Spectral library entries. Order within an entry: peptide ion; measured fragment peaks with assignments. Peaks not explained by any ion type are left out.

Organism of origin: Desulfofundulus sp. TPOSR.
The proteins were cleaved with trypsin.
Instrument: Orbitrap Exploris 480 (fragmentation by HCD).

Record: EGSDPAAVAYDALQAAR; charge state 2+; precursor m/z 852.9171
141.104 3.6 <int PA-28>
169.098 9.4 <int PA>
175.120 7.1 <y1>
240.135 13.8 <int PAA>
256.095 4.0 <b3-18>
317.193 5.2 <y3>
339.205 10.6 <int PAAV>
355.161 4.7 <int DPAA>
371.118 9.2 <b4-18>
389.132 9.8 <b4>
410.243 5.5 <int PAAVA>
445.254 5.8 <y4>
468.174 14.5 <b5-18>
539.211 16.8 <b6-18>
557.223 7.4 <b6>
558.339 4.1 <y5>
610.249 13.0 <b7-18>
628.260 23.0 <b7>
629.378 15.9 <y6>
658.855 17.9 <y13^2>
709.314 4.9 <b8-18>
727.331 15.9 <b8>
744.404 18.1 <y7>
798.367 5.4 <b9>
907.468 42.2 <y8>
978.505 100.0 <y9>
1077.573 65.0 <y10>
1148.611 39.6 <y11>
1219.650 13.2 <y12>
1316.701 32.4 <y13>
Estimated confidence: 99%

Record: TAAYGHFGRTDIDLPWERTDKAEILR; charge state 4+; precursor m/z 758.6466
110.072 7.0 <immonium H>
120.082 6.1 <immonium F>
136.076 13.6 <immonium Y>
145.098 71.3 <a2>
173.093 75.3 <b2>
175.120 16.2 <y1>
244.130 40.2 <b3>
505.280 7.7 <y12^3>
551.324 7.0 <y9^2>
589.270 11.3 <b11^2>
601.275 7.0 <b6>
657.347 14.8 <y16^3>
697.866 15.7 <y23^4>
698.111 35.0 <y23^4 isotope>
698.363 28.2 <y23^4 2nd isotope>
703.333 15.4 <b13^2>
715.623 48.2 <y24^4>
715.873 64.9 <y24^4 isotope>
716.123 65.6 <y24^4 2nd isotope>
733.379 21.3 <y25^4>
733.630 30.9 <y25^4 isotope>
733.880 40.0 <y25^4 2nd isotope>
754.145 13.8 <precursor-18^4>
754.392 23.6 <precursor-17^4>
754.642 26.8 <precursor-17^4 isotope>
762.076 14.5 <y19^3>
811.102 23.4 <y20^3>
813.955 68.3 <y13^2>
856.793 25.1 <y21^3>
875.793 86.6 <y22^3>
928.010 15.3 <y15^2>
930.149 72.7 <y23^3>
953.829 100.0 <y24^3>
Estimated confidence: 99%